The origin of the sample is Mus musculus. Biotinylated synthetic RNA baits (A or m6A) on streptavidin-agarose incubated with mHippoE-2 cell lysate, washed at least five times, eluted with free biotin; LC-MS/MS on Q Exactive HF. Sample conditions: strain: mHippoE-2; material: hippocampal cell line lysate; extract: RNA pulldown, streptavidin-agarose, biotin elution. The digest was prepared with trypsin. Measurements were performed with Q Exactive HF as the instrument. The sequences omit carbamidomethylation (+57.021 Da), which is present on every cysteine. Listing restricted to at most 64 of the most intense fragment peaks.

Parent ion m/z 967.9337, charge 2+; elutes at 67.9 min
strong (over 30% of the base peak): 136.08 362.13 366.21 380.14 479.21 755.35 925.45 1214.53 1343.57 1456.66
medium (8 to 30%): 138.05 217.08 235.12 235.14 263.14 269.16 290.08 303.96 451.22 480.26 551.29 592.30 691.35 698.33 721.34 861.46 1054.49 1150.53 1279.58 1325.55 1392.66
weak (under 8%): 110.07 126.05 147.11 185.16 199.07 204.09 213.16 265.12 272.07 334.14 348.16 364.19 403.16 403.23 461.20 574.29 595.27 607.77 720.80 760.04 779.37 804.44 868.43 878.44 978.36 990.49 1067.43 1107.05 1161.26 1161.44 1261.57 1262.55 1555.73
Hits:
  DTYVIECEGIGM[Oxidation]ANPHL: 99%
Molecular formula: C82H127N21O29S2
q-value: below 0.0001
Neutral mass: 1933.853 Da
Order not shown by the fragments: D1-T2, H16-L17
Ion assignments: 362.13 b3-H2O | 380.14 b3 | 136.08 imm Y | 479.21 b4 | 366.21 y3 | 755.35 y7 | 1343.57 y12 | 925.45 y9 | 1214.53 y11 | 1456.66 y13 | 269.16 y2 | 691.35 y7-CH4SO | 1279.58 y12-CH4SO | 235.12 internal PH | 1054.49 y10 | 1392.66 y13-CH4SO | 551.29 y5 | 592.30 b5 | 861.46 y9-CH4SO | 451.22 a4 | 235.14 internal YV-CO | 1150.53 y11-CH4SO | 480.26 y4 | 1325.55 y12-H2O | 217.08 b2 | 263.14 internal YV | 698.33 y6 | 721.34 b6 | 290.08 internal EC | 868.43 y8 | 185.16 internal VI-CO | 461.20 b4-H2O | 272.07 internal EC-H2O | 364.19 internal TYV | 990.49 y10-CH4SO | 199.07 b2-H2O | 213.16 internal VI | 110.07 imm H | 607.77 y11²⁺ | 1555.73 y14 | 1067.43 b9 | 804.44 y8-CH4SO | 403.16 internal IEC | 265.12 internal TY | 574.29 b5-H2O